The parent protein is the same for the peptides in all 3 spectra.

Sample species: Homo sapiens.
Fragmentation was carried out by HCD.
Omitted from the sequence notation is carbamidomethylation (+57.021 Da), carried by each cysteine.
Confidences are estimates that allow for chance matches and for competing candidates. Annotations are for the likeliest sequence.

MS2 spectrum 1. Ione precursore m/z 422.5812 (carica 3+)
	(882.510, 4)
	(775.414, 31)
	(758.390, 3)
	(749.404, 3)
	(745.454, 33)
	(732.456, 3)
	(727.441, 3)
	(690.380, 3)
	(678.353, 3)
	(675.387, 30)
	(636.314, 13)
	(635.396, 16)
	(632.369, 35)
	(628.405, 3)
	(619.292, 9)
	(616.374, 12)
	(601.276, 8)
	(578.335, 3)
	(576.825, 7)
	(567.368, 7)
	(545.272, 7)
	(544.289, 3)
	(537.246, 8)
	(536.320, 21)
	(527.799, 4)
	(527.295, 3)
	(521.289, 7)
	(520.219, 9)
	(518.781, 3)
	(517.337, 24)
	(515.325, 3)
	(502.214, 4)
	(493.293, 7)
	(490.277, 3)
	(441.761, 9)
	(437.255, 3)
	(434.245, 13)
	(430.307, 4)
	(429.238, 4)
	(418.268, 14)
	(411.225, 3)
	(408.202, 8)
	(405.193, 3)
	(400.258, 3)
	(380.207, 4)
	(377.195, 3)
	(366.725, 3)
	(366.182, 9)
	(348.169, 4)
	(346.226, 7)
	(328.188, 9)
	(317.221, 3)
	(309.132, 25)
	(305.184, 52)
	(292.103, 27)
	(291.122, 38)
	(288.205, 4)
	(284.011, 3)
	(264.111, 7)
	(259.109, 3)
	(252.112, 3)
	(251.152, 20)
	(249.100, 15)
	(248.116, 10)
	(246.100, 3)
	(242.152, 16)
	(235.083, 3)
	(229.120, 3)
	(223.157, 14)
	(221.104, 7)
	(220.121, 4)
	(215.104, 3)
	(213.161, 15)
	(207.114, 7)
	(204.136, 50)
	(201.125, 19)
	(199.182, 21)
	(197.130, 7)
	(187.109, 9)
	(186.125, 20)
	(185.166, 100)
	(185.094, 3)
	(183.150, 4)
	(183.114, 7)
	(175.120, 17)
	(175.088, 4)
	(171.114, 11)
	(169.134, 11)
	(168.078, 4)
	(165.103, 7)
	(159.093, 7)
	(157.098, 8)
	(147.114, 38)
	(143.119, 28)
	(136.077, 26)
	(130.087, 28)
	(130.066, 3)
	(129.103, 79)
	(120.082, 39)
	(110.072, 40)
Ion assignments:
mz,ion
147.114,y1
204.136,y2
305.184,y3
418.268,y4
517.337,y5
632.369,y6
745.454,y7
882.510,y8
441.761,y8(2+)
527.295,y10(2+)
576.825,y11(2+)
213.161,b2
521.289,b5
749.404,b7
129.103,y1-H2O
130.087,y1-NH3
186.125,y2-H2O
187.109,y2-NH3
400.258,y4-H2O
201.125,y4-NH3(2+)
727.441,y7-H2O
518.781,y10-NH3(2+)
185.166,a2
493.293,a5
309.132,internal-GNH
328.188,internal-IDV
366.182,internal-HID
408.202,internal-VGNH
429.238,internal-DVLT
110.072,immonium H
527.799,y10(2+) 13C
ID: LVGNHIDVLTGK - 99%

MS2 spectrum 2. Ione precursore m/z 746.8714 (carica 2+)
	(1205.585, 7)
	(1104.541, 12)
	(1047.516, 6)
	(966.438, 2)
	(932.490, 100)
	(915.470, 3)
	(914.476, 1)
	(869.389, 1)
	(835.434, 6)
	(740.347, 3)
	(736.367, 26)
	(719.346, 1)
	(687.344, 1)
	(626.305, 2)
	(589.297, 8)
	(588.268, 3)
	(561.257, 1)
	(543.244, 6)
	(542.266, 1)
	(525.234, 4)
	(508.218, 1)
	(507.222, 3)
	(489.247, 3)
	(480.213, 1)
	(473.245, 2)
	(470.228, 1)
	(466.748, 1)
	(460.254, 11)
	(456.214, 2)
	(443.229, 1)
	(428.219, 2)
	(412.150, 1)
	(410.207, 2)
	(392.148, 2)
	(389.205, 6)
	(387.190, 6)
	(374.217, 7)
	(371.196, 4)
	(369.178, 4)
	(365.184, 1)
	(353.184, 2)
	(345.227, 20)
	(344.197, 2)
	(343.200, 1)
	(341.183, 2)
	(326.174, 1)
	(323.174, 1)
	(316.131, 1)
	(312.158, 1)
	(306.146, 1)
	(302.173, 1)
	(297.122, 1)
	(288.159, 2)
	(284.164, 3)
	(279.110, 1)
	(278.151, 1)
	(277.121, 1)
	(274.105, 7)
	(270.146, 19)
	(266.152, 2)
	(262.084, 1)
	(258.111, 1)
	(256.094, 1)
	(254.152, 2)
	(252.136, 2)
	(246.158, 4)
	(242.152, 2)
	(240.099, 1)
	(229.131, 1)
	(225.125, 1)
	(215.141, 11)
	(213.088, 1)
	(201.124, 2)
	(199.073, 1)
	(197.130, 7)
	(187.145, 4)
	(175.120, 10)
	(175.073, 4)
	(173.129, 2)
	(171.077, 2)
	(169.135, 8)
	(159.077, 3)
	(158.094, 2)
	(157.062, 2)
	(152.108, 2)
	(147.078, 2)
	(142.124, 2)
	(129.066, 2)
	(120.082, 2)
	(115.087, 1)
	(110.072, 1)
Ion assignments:
mz,ion
175.120,y1
246.158,y2
345.227,y3
460.254,y4
589.297,y5
736.367,y6
835.434,y7
932.490,y8
466.748,y8(2+)
1047.516,y9
1104.541,y10
1205.585,y11
175.073,b2
288.159,b3
389.205,b4
561.257,b6
158.094,y1-NH3
229.131,y2-NH3
443.229,y4-NH3
719.346,y6-NH3
914.476,y8-H2O
915.470,y8-NH3
157.062,b2-H2O
270.146,b3-H2O
371.196,b4-H2O
428.219,b5-H2O
543.244,b6-H2O
147.078,a2
159.077,internal-TG
169.135,internal-PV-CO
173.129,internal-SL-CO
187.145,internal-LT-CO
197.130,internal-PV
201.124,internal-SL
213.088,internal-DP
215.141,internal-LT
256.094,internal-TGD-H2O
274.105,internal-TGD
277.121,internal-FE
284.164,internal-SLT-H2O
302.173,internal-SLT
312.158,internal-DPV
344.197,internal-PVF
369.178,internal-GDPV
387.190,internal-LTGD
392.148,internal-FED
473.245,internal-PVFE
588.268,internal-PVFED
687.344,internal-PVFEDV
120.082,immonium F
ID: SSLTGDPVFEDVAR - 99%

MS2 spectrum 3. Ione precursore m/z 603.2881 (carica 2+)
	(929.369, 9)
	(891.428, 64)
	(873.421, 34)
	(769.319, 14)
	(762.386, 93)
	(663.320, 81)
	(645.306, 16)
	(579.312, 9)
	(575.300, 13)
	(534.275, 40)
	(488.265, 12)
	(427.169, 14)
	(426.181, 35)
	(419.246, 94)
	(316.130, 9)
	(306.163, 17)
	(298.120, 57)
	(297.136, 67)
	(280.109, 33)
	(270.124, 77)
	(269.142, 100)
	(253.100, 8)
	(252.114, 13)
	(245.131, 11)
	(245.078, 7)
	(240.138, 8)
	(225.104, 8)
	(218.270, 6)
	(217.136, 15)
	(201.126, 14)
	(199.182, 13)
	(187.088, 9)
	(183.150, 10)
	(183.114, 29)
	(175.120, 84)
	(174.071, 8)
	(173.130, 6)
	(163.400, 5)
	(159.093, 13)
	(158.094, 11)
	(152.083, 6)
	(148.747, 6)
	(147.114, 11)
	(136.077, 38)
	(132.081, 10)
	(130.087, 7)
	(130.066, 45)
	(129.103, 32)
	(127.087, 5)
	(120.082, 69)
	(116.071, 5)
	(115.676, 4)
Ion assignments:
mz,ion
175.120,y1
306.163,y2
419.246,y3
534.275,y4
663.320,y5
762.386,y6
891.428,y7
158.094,y1-NH3
645.306,y5-H2O
873.421,y7-H2O
297.136,b2-H2O
298.120,b2-NH3
426.181,b3-H2O
427.169,b3-NH3
769.319,b6-H2O
245.078,internal-ED
316.130,internal-WE
159.093,immonium W
ID: QWEVEDLMR - 99%

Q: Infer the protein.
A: ER degradation-enhancing alpha-mannosidase-like protein 2 (EDEM2, Q9BV94).

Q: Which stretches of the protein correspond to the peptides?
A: SSLTGDPVFEDVAR (206-219), LVGNHIDVLTGK (234-245), QWEVEDLMR (495-503).

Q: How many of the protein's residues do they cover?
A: 6% coverage, from 35 of 578 residues.